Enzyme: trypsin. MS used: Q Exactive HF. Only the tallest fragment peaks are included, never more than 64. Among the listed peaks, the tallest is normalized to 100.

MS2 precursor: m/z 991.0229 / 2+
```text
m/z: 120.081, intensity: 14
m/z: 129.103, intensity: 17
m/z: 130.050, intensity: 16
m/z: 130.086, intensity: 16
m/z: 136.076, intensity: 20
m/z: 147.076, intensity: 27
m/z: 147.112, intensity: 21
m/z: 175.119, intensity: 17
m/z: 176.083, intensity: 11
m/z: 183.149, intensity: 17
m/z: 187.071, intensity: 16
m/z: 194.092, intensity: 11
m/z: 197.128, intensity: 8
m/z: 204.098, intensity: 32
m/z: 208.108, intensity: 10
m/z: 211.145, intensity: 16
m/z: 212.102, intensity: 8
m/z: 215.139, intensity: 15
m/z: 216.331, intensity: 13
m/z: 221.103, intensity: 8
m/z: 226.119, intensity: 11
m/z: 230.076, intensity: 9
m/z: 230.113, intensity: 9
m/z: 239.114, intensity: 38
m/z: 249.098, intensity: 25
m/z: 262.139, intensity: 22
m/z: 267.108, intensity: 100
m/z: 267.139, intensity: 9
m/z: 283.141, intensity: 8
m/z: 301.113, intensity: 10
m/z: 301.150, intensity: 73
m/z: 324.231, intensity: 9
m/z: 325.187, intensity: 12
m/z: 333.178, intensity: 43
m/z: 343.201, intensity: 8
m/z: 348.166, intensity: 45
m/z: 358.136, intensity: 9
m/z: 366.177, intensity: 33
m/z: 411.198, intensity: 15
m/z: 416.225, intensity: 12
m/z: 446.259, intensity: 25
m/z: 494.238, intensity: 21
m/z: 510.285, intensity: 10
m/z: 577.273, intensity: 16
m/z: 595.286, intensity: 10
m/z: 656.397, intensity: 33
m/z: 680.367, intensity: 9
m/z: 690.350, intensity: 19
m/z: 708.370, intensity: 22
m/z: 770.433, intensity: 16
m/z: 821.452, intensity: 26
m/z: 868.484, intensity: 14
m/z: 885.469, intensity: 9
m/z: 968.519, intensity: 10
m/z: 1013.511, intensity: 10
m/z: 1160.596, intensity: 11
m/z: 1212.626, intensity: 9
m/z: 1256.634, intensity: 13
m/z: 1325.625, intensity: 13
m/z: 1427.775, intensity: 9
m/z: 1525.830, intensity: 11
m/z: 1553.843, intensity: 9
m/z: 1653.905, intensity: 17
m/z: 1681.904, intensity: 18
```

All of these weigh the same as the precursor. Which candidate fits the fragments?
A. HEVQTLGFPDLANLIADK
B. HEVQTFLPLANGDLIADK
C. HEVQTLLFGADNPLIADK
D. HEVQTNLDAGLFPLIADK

The answer is C.

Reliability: almost certain, 99%
Fragment annotation: 120.081 (immonium F); 129.103 (y1-H2O); 130.086 (y1-NH3); 147.112 (y1); 183.149 (PL-CO internal); 187.071 (AD internal); 197.128 (TL-H2O internal); 211.145 (PL internal); 212.102 (NP internal); 215.139 (TL internal); 230.076 (DN internal); 230.113 (QT internal); 239.114 (a2); 249.098 (b2-H2O); 262.139 (y2); 267.108 (b2); 301.113 (ADN internal); 324.231 (PLI internal); 325.187 (NPL internal); 333.178 (y3); 348.166 (b3-H2O); 358.136 (GADN internal); 366.177 (b3); 446.259 (y4); 494.238 (b4); 577.273 (b5-H2O); 595.286 (b5); 656.397 (y6); 690.350 (b6-H2O); 708.370 (b6); 770.433 (y7); 821.452 (b7); 885.469 (y8); 968.519 (b8); 1013.511 (y10); 1160.596 (y11); 1256.634 (y12-NH3); 1325.625 (b12)